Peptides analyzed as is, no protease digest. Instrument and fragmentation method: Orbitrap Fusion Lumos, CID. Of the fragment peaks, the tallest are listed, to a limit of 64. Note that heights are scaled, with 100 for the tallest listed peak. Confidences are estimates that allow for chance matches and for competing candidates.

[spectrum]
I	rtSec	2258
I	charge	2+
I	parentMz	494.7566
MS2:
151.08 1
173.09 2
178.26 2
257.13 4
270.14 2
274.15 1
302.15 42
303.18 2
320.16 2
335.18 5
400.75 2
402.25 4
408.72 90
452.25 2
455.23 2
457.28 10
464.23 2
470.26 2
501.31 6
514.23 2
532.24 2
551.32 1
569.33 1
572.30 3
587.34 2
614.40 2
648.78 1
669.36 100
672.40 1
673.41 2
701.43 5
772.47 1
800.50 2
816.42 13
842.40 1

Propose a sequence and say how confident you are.
  ATFPDPNVK, 0.99

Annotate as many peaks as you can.
457.28 → y4
572.30 → y5
669.36 → y6
335.18 → y6++
816.42 → y7
408.72 → y7++
173.09 → b2
320.16 → b3
532.24 → b5
842.40 → b8
302.15 → b3-H2O
514.23 → b5-H2O

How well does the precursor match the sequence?
Error -3.9 ppm vs. calculated m/z 494.7585.

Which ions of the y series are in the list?
y4, y5, y6 and y7.